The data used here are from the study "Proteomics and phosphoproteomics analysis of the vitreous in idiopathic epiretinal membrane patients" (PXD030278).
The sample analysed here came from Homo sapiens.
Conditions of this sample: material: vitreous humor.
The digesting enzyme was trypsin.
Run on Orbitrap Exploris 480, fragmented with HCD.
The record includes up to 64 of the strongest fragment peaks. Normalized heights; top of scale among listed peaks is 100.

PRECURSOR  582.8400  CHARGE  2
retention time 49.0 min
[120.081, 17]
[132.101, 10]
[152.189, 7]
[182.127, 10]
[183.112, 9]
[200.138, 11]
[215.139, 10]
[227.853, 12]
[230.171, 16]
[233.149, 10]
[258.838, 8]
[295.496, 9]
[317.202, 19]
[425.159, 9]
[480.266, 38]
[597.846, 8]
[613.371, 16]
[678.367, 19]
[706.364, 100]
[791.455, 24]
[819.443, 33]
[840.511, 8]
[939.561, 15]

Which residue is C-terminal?
Leucine or isoleucine, written L/I.

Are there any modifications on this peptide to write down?
Yes. What should be reported: a TMT 6/10/11-plex tag on the N-terminus.

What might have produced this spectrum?
(tmt)-SYPEILTL
Certainty: very high

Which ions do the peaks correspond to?
m/z 132.101: y1
m/z 215.139: y2-H2O
m/z 230.171: tag ion
m/z 233.149: y2
m/z 317.202: b1
m/z 480.266: b2
m/z 678.367: a4
m/z 706.364: b4
m/z 819.443: b5

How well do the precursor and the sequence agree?
The error is +1.2 ppm relative to the theoretical m/z of 582.8393.

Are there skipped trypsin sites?
There are none.

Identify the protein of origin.
Autotaxin (ENPP2, Q13822), residues 845 to 852.